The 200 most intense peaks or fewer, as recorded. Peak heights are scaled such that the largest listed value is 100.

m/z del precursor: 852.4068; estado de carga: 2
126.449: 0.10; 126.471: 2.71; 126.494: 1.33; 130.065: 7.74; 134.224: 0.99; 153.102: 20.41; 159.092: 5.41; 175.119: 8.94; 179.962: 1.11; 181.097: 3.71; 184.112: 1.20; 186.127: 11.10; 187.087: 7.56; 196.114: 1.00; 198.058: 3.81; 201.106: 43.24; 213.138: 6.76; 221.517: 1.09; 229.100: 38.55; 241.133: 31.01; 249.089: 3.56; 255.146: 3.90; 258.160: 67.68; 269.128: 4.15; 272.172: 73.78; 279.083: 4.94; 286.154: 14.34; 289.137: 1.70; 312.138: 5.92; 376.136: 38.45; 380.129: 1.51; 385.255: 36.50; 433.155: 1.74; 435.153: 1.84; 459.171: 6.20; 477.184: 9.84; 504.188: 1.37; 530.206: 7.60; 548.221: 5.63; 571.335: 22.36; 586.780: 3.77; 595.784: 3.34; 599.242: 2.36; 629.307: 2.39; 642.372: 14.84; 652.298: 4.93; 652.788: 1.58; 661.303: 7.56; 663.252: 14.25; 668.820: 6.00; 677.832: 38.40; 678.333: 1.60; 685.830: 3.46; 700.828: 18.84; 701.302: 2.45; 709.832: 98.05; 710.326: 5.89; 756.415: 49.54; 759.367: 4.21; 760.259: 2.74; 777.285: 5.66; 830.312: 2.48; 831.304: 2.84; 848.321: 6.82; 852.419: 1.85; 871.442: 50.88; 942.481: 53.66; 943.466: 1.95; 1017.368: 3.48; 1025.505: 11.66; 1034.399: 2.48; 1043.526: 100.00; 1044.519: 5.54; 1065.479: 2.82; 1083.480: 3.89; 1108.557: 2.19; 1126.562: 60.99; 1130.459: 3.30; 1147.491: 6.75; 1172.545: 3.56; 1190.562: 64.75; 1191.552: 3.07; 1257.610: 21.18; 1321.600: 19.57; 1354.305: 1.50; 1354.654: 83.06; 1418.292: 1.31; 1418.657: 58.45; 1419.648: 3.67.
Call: WVPMM(ox)TADNAWLPR, confident, 99%
PTMs: oxidation on M5; Formula: C77H114N20O20S2; Theoretical neutral mass: 1702.7960 Da; Mass error: +1.8 ppm; Backbone bonds with an ion: 13 of 13; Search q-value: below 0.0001; Residues whose order the peaks leave open: none
Peaks accounted for: 159.092 immonium W, 175.119 y1, 201.106 int PM-CO, 229.100 int PM, 249.089 int M(ox)T, 255.146 y2-NH3, 258.160 a2, 272.172 y2, 279.083 int MM(ox), 286.154 b2, 376.136 int PMM(ox), 380.129 int MM(ox)T, 385.255 y3, 435.153 int M(ox)TAD, 477.184 int PMM(ox)T, 548.221 int PMM(ox)TA, 571.335 y4, 586.780 y10-H2O++, 595.784 y10++, 629.307 y11-CH4SO++, 642.372 y5, 652.298 y11-H2O++, 652.788 y11-NH3++, 661.303 y11++, 663.252 int PMM(ox)TAD, 677.832 y12-CH4SO++, 678.333 y12-CH4SO++ isotope, 700.828 y12-H2O++, 709.832 y12++, 756.415 y6, 759.367 y13++, 871.442 y7, 942.481 y8, 1043.526 y9, 1126.562 y10-CH4SO, 1172.545 y10-H2O, 1190.562 y10, 1257.610 y11-CH4SO, 1321.600 y11, 1354.654 y12-CH4SO, 1418.657 y12

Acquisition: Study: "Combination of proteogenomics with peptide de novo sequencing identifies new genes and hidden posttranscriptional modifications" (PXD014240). Taxonomy: Sordaria macrospora. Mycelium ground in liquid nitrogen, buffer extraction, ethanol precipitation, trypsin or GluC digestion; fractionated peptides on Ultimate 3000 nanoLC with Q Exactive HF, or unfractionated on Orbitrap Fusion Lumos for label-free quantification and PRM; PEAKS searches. Conditions of this sample: strain: R19027 (wild type); genotype: wild type; genome: PRJNA391581; material: mycelium; time: 7 days; medium: BMM liquid medium; method: trypsin digestion, pH 8. Digest: trypsin.